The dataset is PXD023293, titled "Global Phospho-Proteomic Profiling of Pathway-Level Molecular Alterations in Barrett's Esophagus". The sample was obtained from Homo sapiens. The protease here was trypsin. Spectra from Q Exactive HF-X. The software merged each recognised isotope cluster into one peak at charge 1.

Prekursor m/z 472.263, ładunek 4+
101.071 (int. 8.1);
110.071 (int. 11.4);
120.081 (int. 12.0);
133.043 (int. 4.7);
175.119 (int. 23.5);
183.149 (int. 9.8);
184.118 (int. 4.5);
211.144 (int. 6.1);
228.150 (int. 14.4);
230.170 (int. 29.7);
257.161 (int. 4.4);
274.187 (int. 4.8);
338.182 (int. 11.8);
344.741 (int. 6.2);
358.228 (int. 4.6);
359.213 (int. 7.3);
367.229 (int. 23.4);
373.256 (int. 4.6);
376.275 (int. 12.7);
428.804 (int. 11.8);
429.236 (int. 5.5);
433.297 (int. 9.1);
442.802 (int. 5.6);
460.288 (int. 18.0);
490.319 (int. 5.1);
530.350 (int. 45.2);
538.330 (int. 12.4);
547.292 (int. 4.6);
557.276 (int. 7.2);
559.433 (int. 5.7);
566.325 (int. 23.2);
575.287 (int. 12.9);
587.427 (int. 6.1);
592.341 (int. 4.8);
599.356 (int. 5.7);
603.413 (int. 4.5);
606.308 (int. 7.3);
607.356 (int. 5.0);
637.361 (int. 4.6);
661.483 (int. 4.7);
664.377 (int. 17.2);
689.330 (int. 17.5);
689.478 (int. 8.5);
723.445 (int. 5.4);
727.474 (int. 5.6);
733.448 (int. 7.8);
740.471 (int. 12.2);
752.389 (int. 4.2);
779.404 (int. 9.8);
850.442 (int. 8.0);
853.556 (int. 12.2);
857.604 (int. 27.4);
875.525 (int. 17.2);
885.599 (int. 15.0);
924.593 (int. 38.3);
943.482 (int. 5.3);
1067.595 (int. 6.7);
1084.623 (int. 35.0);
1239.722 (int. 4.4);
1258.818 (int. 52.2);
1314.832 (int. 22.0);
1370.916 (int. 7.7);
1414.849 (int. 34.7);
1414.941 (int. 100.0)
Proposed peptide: (+229.16)-EDTNLC(+57.02)AIHAK(+229.16)R
Estimated confidence: 0.99
Modified residues: a TMT 6/10/11-plex tag on the N-terminus, carbamidomethylation on C6 and a TMT 6/10/11-plex tag on K11
Calculated monoisotopic mass: 1885.0246 Da
Share of listed intensity explained: 27%
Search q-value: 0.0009
Observed mass: 1885.023 Da
Specificity: one end was not made by the enzyme
Annotated peaks:
- 924.593: y6
- 1084.623: y7
- 230.170: tag ion
- 175.119: y1
- 689.330: b4
- 575.287: b3
- 740.471: y4
- 853.556: y5
- 110.071: immonium H
- 359.213: b1
- 557.276: b3-H2O
- 1067.595: y7-NH3
- 599.356: y8^2+
- 723.445: y4-NH3
- 133.043: immonium C(cam)
- 547.292: a3
- 603.413: y3